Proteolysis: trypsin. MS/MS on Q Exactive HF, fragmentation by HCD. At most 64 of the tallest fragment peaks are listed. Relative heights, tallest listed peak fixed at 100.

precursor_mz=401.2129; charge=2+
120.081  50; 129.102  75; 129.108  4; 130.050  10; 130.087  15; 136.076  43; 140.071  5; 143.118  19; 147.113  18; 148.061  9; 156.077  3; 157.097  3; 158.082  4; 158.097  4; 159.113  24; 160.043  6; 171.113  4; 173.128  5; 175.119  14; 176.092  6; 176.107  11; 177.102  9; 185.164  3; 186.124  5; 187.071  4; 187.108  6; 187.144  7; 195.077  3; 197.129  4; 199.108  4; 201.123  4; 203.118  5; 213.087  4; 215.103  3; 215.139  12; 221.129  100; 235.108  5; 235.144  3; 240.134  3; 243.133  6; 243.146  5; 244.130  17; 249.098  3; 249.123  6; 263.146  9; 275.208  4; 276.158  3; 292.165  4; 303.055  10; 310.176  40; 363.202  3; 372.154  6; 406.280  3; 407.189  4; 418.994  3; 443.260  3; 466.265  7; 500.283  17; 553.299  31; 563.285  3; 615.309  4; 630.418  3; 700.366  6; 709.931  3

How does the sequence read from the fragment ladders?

The precursor is at m/z 401.2129, its charge is 2+, and its neutral mass is 800.411 Da.

y series, read from the C-terminus, beginning at water plus a proton (19.018):
y1 147.113: +128.095 = K
y2 310.176: +163.063 = Y
y? 466.265: +156.089 = a gap that could be R, or G + V
y? 553.299: +87.034 = S
y? 700.366: +147.067 = F
Whole peptide (MH+) minus the last y ion: 101.05 = T

Partial sequence: TFS<156.089>YK.

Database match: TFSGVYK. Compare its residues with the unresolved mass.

GV accounts for the 156.089 gap (calc. 156.090).
The whole peptide comes to 800.407 Da, against 800.411 measured.

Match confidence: confident
Annotated peaks:
| m/z | ion |
|---|---|
| 120.081 | imm(F) |
| 129.102 | y1-H2O |
| 130.087 | y1-NH3 |
| 136.076 | imm(Y) |
| 147.113 | y1 |
| 157.097 | int GV |
| 221.129 | a2 |
| 235.108 | int FS |
| 244.130 | int SGV |
| 249.123 | b2 |
| 292.165 | y2-H2O |
| 310.176 | y2 |
| 407.189 | int SGVY |
| 466.265 | y4 |
| 553.299 | y5 |
| 700.366 | y6 |